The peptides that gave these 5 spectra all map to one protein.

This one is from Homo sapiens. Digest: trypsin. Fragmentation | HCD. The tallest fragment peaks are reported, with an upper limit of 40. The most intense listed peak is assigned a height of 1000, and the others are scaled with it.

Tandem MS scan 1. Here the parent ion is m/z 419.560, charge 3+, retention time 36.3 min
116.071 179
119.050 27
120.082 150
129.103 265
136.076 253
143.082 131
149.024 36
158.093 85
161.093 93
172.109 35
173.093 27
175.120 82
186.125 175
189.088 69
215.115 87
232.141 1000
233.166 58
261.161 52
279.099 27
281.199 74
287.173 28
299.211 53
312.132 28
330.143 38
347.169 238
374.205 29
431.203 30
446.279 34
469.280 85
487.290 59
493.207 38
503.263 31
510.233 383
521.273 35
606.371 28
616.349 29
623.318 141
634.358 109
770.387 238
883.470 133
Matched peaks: imm. F 120.08; imm. Y 136.08; y1-NH3 158.09; a2 161.09; y1 175.12; int(GK) 186.13; b2 189.09; y2-NH3 215.12; y2 232.14; int(IF-CO) 233.17; int(IF) 261.16; int(YD) 279.10; int(TGK) 287.17; int(GKI) 299.21; y3-NH3 330.14; y3 347.17; b4 374.21; int(GKIF) 446.28; b5-H2O 469.28; b5 487.29; y4-NH3 493.21; y4 510.23; b6-H2O 616.35; y5 623.32; b6 634.36; y6 770.39; y7 883.47
What it could be:
1. STGKIFIYDGR, probability 99%

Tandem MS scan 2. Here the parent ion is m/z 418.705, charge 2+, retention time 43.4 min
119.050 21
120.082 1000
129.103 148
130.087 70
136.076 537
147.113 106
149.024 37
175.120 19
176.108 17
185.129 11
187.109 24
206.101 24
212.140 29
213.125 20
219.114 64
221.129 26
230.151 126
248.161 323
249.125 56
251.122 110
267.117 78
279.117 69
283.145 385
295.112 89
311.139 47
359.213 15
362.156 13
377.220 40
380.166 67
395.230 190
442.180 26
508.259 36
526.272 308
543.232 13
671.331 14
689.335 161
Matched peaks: imm. F 120.08; y1-H2O 129.10; y1-NH3 130.09; imm. Y 136.08; y1 147.11; int(FT-CO) 221.13; y2-H2O 230.15; y2 248.16; int(FT) 249.13; int(MF-CO) 251.12; int(YM-CO) 267.12; int(MF) 279.12; a2 283.15; int(YM) 295.11; b2 311.14; int(MFT-H2O) 362.16; y3-H2O 377.22; int(MFT) 380.17; y3 395.23; b3 442.18; y4-H2O 508.26; y4 526.27; int(YMFT) 543.23; y5-H2O 671.33; y5 689.34
What it could be:
1. FYMFTK, probability 99%

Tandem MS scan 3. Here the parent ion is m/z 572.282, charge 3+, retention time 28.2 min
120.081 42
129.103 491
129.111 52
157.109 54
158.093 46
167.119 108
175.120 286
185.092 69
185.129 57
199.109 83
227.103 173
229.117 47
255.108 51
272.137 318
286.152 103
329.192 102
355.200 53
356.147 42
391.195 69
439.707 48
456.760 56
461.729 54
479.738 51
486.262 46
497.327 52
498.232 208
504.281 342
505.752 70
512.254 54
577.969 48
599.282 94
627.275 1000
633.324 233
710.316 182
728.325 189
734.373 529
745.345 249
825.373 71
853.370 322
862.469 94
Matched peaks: y1-H2O 157.11; y1-NH3 158.09; y1 175.12; int(PE-CO) 199.11; int(PE) 227.10; b2-NH3 255.11; b2 272.14; y2-H2O 286.15; int(PEK) 355.20; int(PEE) 356.15; y3 391.20; b4 498.23; y4 504.28; a5 599.28; b5 627.28; y5 633.32; y6 734.37; a7 825.37; b7 853.37; y7 862.47
What it could be:
1. RDPEEPEKTELSER, probability 99%

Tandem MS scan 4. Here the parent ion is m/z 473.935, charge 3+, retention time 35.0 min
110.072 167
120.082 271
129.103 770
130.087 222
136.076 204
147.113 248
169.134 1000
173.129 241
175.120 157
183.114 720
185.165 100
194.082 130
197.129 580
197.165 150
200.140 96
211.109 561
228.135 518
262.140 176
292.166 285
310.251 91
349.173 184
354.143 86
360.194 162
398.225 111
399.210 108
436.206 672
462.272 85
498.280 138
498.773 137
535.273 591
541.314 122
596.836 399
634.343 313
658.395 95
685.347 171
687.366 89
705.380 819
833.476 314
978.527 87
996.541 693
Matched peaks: y1-H2O 129.10; y1-NH3 130.09; imm. Y 136.08; y1 147.11; int(PV-CO) 169.13; int(PV) 197.13; a2 200.14; b2-NH3 211.11; b2 228.14; y2 262.14; int(YK) 292.17; y3 349.17; int(PVY) 360.19; y11+++ 398.23; y4 436.21; int(VYKA) 462.27; y9++ 498.77; y5 535.27; y11++ 596.84; y6 634.34; int(PVYKAV) 658.40; y7-H2O 687.37; y7 705.38; y8 833.48; y9-H2O 978.53; y9 996.54
What it could be:
1. LNPVYKAVVSSDK, probability 99%

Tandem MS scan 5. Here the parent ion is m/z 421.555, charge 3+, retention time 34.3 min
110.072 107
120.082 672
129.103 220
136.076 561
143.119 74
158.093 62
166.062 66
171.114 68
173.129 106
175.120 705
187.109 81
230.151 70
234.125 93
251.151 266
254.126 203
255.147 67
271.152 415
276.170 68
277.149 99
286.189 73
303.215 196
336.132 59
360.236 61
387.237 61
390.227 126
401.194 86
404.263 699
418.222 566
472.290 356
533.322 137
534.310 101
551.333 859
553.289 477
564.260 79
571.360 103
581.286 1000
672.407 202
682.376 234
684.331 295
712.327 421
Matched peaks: imm. F 120.08; imm. Y 136.08; y1-NH3 158.09; y1 175.12; int(TK) 230.15; b2-NH3 254.13; b2 271.15; y4++ 276.17; y2-NH3 286.19; y2 303.22; y3-NH3 387.24; a3 390.23; b3-NH3 401.19; y3 404.26; b3 418.22; y4-H2O 533.32; y4-NH3 534.31; y4 551.33; a4 553.29; b4-NH3 564.26; b4 581.29; y5 682.38; a5 684.33; b5 712.33
What it could be:
1. NRFYMFTKR, probability 99%

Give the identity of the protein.
Peptidylprolyl isomerase domain and WD repeat-containing protein 1 (PPWD1, Q96BP3).

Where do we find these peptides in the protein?
RDPEEPEKTELSER (17-30), STGKIFIYDGR (199-209), LNPVYKAVVSSDK (231-243), NRFYMFTKR (446-454), FYMFTK (448-453).

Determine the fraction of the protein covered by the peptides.
Coverage = 47/646 residues = 7%.